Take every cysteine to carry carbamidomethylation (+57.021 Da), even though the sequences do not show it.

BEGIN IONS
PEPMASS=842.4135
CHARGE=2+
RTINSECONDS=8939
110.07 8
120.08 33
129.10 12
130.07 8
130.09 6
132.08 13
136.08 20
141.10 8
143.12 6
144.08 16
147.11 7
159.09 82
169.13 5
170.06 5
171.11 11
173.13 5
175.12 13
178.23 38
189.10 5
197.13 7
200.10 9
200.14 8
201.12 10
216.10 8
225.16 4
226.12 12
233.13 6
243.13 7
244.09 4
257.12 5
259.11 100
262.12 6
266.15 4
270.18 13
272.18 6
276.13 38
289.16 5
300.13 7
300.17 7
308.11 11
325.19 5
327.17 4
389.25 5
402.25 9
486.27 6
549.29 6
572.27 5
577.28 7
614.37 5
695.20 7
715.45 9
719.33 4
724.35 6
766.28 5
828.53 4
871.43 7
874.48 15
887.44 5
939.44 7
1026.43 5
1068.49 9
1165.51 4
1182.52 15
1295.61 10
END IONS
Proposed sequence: LGVFCFSQENIIWA
Confidence: very strong, 99%
Modifications: only the fixed ones
Backbone bonds with an ion: 9 of 13
From protein: Cartilage oligomeric matrix protein (COMP, P49747)
Species: Homo sapiens
Observed mass: 1682.812 Da
Termini: one end was not made by the enzyme
Labelled peaks: 120.08 = F immonium, 143.12 = a(2), 159.09 = W immonium, 171.11 = b(2), 270.18 = b(3), 276.13 = y(2), 549.29 = a(5), 577.28 = b(5), 724.35 = b(6), 939.44 = b(8), 1068.49 = b(9), 1165.51 = b(10)-NH3, 1182.52 = b(10), 1295.61 = b(11)

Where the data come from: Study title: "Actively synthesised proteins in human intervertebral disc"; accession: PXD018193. Organism: Homo sapiens. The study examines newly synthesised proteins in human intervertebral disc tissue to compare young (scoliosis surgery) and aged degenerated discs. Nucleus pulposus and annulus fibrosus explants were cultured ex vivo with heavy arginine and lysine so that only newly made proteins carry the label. Proteins were proteolysed with trypsin. Instrument: Orbitrap Fusion Lumos; fragmentation: HCD.